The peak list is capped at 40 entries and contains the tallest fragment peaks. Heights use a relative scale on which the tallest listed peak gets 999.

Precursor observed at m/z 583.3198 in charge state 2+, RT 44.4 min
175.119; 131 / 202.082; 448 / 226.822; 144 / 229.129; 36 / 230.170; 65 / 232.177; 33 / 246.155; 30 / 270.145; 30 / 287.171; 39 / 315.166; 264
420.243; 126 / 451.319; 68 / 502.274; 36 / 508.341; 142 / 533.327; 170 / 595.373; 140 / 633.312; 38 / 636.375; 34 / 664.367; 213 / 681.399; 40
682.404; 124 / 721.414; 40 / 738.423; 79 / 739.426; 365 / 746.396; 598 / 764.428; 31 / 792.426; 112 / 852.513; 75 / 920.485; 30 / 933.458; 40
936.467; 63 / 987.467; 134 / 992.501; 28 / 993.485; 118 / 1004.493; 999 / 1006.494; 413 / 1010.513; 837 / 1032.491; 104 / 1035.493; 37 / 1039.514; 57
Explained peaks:
m/z 746.396: y6
m/z 664.367: b3
m/z 533.327: b2
m/z 175.119: y1
m/z 420.243: b1
m/z 792.426: b4
m/z 633.312: y5
m/z 502.274: y4
m/z 229.129: y2-NH3
m/z 636.375: a3
m/z 764.428: a4
m/z 246.155: y2
m/z 920.485: b5
Candidate peptides:
1. (+304.21)-DLMQQAR 99%
Chemical formula: C42[13C]7H85N13[15N]2O15S
Monoisotopic mass: 1164.6246 Da
Cleavages seen: 6 of 6
Measured neutral mass: 1164.625 Da
Order not shown by the fragments: none

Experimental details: Digested with trypsin. MS/MS acquired on Orbitrap Fusion Lumos.